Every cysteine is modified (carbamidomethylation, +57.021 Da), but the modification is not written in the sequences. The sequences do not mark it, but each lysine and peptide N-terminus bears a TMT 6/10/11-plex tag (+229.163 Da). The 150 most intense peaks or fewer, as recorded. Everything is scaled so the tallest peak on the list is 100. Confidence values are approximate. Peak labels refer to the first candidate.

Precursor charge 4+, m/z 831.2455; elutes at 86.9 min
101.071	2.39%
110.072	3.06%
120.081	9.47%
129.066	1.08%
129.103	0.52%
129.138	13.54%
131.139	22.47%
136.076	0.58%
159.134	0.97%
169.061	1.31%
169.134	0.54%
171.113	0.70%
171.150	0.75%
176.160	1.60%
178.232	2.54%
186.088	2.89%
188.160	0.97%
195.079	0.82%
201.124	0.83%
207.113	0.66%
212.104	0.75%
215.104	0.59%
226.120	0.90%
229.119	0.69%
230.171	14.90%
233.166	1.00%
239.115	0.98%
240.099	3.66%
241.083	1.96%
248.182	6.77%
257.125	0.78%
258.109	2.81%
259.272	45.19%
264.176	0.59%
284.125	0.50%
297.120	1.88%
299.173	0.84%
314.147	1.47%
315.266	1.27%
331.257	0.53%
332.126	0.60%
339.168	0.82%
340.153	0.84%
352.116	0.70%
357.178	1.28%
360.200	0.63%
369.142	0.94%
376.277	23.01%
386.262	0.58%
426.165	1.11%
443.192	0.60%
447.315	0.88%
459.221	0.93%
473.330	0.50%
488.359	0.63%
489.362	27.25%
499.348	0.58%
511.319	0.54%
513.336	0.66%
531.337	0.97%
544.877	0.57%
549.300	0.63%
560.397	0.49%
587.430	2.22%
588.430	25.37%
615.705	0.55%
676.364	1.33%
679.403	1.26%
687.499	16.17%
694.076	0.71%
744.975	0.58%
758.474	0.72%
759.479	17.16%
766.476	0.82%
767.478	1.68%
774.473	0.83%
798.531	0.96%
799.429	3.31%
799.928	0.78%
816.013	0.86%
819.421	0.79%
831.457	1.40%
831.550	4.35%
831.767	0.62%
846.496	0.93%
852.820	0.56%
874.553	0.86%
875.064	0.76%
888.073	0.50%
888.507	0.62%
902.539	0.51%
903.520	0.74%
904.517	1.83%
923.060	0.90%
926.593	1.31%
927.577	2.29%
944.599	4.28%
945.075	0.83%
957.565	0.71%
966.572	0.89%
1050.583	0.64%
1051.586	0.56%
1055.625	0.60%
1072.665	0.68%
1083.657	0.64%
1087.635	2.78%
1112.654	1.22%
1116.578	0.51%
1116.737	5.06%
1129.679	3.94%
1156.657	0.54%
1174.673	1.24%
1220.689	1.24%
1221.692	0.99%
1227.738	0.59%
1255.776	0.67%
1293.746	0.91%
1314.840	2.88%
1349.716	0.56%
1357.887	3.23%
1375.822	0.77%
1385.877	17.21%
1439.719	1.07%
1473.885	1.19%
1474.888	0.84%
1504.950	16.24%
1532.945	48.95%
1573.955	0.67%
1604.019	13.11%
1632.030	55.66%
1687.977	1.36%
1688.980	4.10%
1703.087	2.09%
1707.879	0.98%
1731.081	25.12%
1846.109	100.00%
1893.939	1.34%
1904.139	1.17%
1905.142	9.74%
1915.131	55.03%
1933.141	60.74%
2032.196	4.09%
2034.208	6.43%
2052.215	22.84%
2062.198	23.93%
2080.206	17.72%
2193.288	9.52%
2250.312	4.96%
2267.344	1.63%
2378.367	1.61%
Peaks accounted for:
b11: 1846.109
b12: 1933.141
b12-H2O: 1915.131
b8: 1532.945
y2: 489.362
y3: 588.430
b10: 1731.081
b13-H2O: 2062.198
y1: 376.277
a13: 2052.215
reporter ion: 131.139
b13: 2080.206
b7: 1385.877
b3: 759.479
a8: 1504.950
y4: 687.499
whole tag: 230.171
reporter ion: 129.138
a12: 1905.142
b14: 2193.288
immonium F: 120.081
b4: 1116.737
b15: 2250.312
y6: 944.599
y8: 1129.679
int QE-H2O: 240.099
a7: 1357.887
int GQ: 186.088
b6: 1314.840
int QE: 258.109
immonium Q: 101.071
y6-NH3: 927.577
b1: 587.430
a10: 1703.087
b16: 2378.367
int GQQ: 314.147
y6-H2O: 926.593
int QEV: 357.178
y8-NH3: 1112.654
y5-H2O: 798.531
int IGQ: 299.173
int EV-CO: 201.124
int QEV-H2O: 339.168
int QQ: 257.125
b13³⁺: 694.076
int IG: 171.113
int EV: 229.119
y7: 1072.665
int GQQE: 443.192
y7-NH3: 1055.625
int VD: 215.104
Likeliest peptide: KGDKPTAFVVDSFIGQQEVVLK - 99%
PTMs: only the fixed ones
Chemical formula: C142[13C]16H257N31[15N]4O41
Monoisotopic mass: 3320.9519 Da
Precursor mass error: +0.3 ppm
Bonds covered: 17 of 21

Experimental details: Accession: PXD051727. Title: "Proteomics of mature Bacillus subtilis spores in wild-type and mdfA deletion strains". The sample material stems from Bacillus subtilis PY79. The peptides result from digestion with trypsin. MS/MS acquired on Orbitrap Fusion.